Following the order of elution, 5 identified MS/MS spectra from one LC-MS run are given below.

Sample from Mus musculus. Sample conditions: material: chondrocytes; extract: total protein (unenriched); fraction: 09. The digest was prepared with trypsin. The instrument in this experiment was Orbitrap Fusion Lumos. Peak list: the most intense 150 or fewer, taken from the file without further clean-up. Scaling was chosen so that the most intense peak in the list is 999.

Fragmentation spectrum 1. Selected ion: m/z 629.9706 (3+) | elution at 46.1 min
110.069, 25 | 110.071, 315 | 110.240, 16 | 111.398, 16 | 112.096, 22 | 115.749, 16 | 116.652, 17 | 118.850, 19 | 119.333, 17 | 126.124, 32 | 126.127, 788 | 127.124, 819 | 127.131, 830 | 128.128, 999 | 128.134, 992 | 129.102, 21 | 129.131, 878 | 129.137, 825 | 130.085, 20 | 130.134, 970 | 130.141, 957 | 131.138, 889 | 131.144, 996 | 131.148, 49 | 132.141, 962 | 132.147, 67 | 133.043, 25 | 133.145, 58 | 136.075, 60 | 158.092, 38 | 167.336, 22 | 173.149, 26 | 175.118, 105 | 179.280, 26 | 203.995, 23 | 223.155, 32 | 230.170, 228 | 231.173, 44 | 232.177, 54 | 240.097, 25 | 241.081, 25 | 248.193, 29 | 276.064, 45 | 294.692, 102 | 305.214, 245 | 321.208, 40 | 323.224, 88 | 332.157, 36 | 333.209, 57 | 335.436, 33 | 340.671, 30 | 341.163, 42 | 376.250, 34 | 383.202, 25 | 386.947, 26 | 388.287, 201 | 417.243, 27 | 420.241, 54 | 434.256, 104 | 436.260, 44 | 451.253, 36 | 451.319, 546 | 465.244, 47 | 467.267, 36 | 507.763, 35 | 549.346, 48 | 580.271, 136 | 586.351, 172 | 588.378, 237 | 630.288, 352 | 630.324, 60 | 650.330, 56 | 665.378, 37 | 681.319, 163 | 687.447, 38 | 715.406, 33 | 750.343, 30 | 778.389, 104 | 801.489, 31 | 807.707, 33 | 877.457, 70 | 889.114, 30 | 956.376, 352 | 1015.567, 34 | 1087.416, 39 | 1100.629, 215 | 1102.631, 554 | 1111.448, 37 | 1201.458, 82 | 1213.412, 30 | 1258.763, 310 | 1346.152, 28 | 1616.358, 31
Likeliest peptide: (+304.21)-C(+57.02)DTC(+57.02)DMNVHK(+304.21), 99%
What each peak is: [(128.128, "reporter"), (131.144, "reporter"), (128.134, "reporter"), (130.134, "reporter"), (132.141, "reporter"), (130.141, "reporter"), (131.138, "reporter"), (129.131, "reporter"), (127.131, "reporter"), (129.137, "reporter"), (127.124, "reporter"), (126.127, "reporter"), (451.319, "y1"), (956.376, "b5"), (110.071, "imm H"), (305.214, "tag ion"), (588.378, "y2"), (681.319, "b3"), (580.271, "b2"), (294.692, "y2^2"), (1201.458, "b7"), (132.147, "reporter"), (133.145, "reporter"), (131.148, "reporter"), (465.244, "b1"), (1087.416, "b6"), (687.447, "y3"), (126.124, "reporter"), (801.489, "y4"), (133.043, "imm C(cam)")]

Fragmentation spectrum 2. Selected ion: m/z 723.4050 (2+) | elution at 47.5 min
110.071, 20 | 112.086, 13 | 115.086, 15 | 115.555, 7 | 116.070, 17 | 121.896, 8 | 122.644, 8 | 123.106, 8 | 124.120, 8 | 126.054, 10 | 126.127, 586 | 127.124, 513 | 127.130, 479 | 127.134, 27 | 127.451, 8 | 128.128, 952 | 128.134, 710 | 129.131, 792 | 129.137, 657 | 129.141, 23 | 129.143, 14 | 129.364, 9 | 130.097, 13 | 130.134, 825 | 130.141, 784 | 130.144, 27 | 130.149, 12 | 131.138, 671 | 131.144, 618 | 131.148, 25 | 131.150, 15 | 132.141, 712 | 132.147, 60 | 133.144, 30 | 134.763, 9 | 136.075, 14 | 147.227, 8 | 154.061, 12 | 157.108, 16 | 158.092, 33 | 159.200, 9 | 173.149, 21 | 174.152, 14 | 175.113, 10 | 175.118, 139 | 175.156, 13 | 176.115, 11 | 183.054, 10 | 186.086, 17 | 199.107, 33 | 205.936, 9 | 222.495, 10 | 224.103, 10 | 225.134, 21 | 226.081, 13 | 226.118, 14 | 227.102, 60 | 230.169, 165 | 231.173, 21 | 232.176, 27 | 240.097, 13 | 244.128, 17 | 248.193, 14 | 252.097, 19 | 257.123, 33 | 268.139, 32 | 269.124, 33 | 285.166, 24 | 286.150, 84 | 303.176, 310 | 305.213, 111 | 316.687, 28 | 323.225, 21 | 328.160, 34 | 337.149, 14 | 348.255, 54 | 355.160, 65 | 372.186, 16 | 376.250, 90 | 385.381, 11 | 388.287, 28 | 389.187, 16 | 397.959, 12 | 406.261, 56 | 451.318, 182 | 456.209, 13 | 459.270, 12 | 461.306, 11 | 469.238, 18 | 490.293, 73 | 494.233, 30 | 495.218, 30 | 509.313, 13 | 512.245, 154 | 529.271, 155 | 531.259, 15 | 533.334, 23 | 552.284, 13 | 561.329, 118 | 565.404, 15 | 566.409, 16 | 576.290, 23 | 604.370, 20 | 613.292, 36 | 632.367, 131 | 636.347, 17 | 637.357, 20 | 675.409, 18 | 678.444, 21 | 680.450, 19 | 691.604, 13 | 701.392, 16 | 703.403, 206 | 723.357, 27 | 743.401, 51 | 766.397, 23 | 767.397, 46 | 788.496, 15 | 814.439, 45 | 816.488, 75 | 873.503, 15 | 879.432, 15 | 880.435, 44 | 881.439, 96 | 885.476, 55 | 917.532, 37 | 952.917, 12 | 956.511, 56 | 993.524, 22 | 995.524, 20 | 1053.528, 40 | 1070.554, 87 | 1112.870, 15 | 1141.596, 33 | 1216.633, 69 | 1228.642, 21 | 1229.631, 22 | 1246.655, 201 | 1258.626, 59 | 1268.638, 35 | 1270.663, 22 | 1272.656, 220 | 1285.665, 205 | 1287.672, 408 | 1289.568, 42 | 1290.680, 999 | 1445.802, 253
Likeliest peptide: (+304.21)-ANAAALTPEQR, 99%
What each peak is: [(128.128, "reporter"), (130.134, "reporter"), (129.131, "reporter"), (130.141, "reporter"), (132.141, "reporter"), (128.134, "reporter"), (131.138, "reporter"), (129.137, "reporter"), (131.144, "reporter"), (126.127, "reporter"), (127.124, "reporter"), (127.130, "reporter"), (303.176, "y2"), (1445.802, "prec"), (703.403, "b5"), (529.271, "y4"), (512.245, "y4-NH3"), (175.118, "y1"), (632.367, "b4"), (561.329, "b3"), (305.213, "tag ion"), (376.250, "b1"), (1070.554, "y10"), (286.150, "y2-NH3"), (816.488, "b6"), (490.293, "b2"), (355.160, "internal PEQ"), (132.147, "reporter"), (956.511, "y9"), (885.476, "y8"), (348.255, "a1"), (743.401, "y6"), (814.439, "y7"), (1053.528, "y10-NH3"), (917.532, "b7"), (613.292, "y5-NH3"), (328.160, "internal NAAA"), (158.092, "y1-NH3"), (257.123, "internal NAA"), (133.144, "reporter"), (130.144, "reporter"), (127.134, "reporter"), (131.148, "reporter"), (285.166, "y2-H2O"), (533.334, "a3"), (129.141, "reporter"), (604.370, "a4"), (675.409, "a5"), (157.108, "y1-H2O"), (131.150, "reporter"), (788.496, "a6"), (129.143, "reporter"), (337.149, "internal PEQ-H2O"), (112.086, "imm R-NH3"), (456.209, "internal TPEQ"), (130.149, "reporter")]

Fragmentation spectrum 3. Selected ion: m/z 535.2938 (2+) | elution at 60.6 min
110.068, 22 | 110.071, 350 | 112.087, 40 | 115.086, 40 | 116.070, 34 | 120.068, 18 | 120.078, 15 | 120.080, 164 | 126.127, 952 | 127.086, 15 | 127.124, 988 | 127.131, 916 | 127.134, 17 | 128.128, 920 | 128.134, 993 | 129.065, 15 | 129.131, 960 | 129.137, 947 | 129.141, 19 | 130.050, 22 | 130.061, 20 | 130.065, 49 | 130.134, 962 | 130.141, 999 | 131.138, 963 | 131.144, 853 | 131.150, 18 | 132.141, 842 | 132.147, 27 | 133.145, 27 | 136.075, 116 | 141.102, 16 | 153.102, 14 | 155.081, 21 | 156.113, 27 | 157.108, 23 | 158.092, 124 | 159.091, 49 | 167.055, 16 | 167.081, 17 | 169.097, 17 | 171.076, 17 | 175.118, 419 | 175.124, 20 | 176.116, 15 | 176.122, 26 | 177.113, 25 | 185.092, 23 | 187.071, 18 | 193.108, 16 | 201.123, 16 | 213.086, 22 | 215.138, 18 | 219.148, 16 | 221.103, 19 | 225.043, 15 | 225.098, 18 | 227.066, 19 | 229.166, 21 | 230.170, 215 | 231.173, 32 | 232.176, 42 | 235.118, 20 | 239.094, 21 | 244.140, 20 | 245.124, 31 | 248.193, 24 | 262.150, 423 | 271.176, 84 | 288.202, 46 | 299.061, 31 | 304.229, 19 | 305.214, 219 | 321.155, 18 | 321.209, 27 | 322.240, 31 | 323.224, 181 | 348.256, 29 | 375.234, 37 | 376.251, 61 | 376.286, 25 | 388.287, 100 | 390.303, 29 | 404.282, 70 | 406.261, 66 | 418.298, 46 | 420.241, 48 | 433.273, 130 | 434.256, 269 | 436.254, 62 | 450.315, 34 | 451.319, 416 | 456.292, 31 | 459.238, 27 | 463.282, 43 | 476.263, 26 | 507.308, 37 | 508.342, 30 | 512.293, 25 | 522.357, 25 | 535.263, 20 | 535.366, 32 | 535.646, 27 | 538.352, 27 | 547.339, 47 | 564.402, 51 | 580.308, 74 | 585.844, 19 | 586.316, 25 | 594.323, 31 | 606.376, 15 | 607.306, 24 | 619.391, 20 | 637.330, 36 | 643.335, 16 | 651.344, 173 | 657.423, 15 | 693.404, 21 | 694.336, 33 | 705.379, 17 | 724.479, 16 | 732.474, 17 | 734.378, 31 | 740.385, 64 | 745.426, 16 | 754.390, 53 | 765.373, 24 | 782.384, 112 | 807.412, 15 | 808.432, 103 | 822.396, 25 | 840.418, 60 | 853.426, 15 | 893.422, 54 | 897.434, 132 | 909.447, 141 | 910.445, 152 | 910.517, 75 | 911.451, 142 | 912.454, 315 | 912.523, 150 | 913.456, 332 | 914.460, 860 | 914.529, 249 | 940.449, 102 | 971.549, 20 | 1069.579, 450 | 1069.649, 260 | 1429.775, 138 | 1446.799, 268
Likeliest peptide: (+304.21)-ASMGMLR, 90%
What each peak is: [(130.141, "reporter"), (128.134, "reporter"), (127.124, "reporter"), (131.138, "reporter"), (130.134, "reporter"), (129.131, "reporter"), (126.127, "reporter"), (129.137, "reporter"), (128.128, "reporter"), (127.131, "reporter"), (131.144, "reporter"), (132.141, "reporter"), (1069.579, "prec"), (175.118, "y1"), (305.214, "tag ion"), (651.344, "b4"), (158.092, "y1-NH3"), (782.384, "b5"), (271.176, "y2-NH3"), (376.251, "b1"), (754.390, "a5"), (288.202, "y2"), (463.282, "b2"), (112.087, "imm R-NH3"), (694.336, "y6"), (594.323, "b3"), (348.256, "a1"), (132.147, "reporter"), (133.145, "reporter"), (459.238, "y4-NH3"), (476.263, "y4"), (176.122, "y1 M+1"), (607.306, "y5"), (157.108, "y1-H2O"), (129.141, "reporter"), (131.150, "reporter"), (127.134, "reporter")]

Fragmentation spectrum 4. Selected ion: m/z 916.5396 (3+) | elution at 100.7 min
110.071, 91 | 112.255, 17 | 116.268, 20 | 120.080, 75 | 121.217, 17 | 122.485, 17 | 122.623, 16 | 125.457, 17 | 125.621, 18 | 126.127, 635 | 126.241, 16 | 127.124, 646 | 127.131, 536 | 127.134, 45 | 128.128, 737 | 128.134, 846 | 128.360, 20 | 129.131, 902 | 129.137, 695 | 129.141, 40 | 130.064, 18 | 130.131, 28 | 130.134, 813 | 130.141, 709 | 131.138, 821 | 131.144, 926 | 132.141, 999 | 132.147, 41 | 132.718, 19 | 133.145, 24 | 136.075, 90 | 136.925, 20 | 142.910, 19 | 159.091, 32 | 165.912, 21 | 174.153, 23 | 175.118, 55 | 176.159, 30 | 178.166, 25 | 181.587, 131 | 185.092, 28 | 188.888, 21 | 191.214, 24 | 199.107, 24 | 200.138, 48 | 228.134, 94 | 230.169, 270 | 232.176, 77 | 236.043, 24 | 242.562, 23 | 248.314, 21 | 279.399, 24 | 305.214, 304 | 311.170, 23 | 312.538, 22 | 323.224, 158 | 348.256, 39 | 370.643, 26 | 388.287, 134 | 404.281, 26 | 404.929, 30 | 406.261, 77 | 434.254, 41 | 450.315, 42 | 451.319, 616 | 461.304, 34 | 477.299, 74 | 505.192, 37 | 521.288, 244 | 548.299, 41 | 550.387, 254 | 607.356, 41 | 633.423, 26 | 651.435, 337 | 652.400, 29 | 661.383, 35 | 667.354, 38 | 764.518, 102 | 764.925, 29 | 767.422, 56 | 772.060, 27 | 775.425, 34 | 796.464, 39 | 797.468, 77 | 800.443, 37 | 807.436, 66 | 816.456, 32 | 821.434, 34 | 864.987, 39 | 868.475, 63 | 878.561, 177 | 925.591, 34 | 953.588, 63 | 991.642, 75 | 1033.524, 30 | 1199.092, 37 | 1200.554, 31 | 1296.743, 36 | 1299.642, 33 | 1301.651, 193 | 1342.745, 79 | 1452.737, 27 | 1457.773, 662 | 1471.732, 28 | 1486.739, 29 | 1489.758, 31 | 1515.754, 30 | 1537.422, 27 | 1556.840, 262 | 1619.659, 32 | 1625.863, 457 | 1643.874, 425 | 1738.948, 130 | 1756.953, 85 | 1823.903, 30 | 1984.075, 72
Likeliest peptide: (+304.21)-TDK(+304.21)PYEDVSIINITVK(+304.21), 99%
What each peak is: [(132.141, "reporter"), (131.144, "reporter"), (129.131, "reporter"), (128.134, "reporter"), (131.138, "reporter"), (130.134, "reporter"), (128.128, "reporter"), (130.141, "reporter"), (129.137, "reporter"), (1457.773, "b7"), (127.124, "reporter"), (126.127, "reporter"), (451.319, "y1"), (127.131, "reporter"), (1625.863, "b9-H2O"), (1643.874, "b9"), (651.435, "y3"), (305.214, "tag ion"), (1556.840, "b8"), (550.387, "y2"), (521.288, "b2"), (878.561, "y5"), (1738.948, "b10-H2O"), (764.518, "y4"), (228.134, "internal IN"), (136.075, "imm Y"), (1756.953, "b10"), (1342.745, "b6"), (406.261, "b1"), (991.642, "y6"), (477.299, "b3^2"), (1984.075, "b12"), (953.588, "b3"), (200.138, "internal IN-CO"), (127.134, "reporter"), (607.356, "b5^2"), (132.147, "reporter"), (129.141, "reporter"), (505.192, "internal PYED"), (925.591, "a3"), (130.131, "reporter"), (633.423, "y3-H2O"), (133.145, "reporter")]

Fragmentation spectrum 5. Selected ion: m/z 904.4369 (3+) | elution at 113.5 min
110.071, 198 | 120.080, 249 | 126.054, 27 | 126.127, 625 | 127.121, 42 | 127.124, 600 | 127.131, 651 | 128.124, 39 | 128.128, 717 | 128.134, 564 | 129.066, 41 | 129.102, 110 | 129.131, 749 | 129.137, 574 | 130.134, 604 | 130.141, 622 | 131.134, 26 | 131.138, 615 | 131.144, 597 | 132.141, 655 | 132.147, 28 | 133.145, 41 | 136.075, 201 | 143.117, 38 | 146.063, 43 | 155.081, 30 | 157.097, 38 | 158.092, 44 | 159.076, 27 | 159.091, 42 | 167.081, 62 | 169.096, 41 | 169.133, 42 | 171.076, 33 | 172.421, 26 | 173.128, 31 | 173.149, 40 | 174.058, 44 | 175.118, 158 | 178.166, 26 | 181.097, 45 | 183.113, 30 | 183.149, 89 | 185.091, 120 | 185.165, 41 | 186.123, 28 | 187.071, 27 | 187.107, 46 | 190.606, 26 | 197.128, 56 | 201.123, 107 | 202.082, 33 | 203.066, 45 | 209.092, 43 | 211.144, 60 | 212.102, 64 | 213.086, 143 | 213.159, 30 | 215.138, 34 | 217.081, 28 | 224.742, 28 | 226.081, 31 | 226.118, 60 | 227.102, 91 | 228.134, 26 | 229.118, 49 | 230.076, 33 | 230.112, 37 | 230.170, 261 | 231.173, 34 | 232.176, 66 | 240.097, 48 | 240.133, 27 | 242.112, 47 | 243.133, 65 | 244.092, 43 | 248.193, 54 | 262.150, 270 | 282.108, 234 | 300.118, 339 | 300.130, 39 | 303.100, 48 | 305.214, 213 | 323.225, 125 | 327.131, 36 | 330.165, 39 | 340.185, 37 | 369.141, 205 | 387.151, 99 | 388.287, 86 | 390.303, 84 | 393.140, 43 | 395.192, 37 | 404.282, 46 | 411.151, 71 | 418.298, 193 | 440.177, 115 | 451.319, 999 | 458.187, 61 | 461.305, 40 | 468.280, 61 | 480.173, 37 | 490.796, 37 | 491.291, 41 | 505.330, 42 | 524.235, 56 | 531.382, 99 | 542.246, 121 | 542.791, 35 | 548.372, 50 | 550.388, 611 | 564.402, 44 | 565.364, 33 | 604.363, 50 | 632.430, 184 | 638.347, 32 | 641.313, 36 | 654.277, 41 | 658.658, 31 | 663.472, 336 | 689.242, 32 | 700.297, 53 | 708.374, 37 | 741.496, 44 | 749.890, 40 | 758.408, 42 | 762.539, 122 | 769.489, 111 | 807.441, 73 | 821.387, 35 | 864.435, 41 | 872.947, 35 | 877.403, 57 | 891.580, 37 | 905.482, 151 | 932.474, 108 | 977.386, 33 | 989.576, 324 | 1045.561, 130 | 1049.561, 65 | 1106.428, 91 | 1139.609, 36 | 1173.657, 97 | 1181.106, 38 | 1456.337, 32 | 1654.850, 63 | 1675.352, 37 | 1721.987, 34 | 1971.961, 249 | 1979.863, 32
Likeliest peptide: (+42.01)-MEPSDSASTAMEEPDSLEVLVK(+304.21), 90%
What each peak is: [(451.319, "y1"), (129.131, "reporter"), (128.128, "reporter"), (132.141, "reporter"), (127.131, "reporter"), (126.127, "reporter"), (130.141, "reporter"), (131.138, "reporter"), (550.388, "y2"), (130.134, "reporter"), (127.124, "reporter"), (131.144, "reporter"), (129.137, "reporter"), (128.134, "reporter"), (300.118, "internal PSD"), (663.472, "y3"), (282.108, "internal PSD-H2O"), (305.214, "tag ion"), (762.539, "y4"), (542.246, "internal PDSLE"), (387.151, "internal PSDS"), (458.187, "internal PSDSA"), (303.100, "b2"), (174.058, "b1"), (146.063, "a1"), (127.121, "reporter"), (133.145, "reporter"), (128.124, "reporter"), (330.165, "internal SLE"), (891.580, "y5"), (641.313, "internal PDSLEV"), (689.242, "b6"), (132.147, "reporter"), (131.134, "reporter")]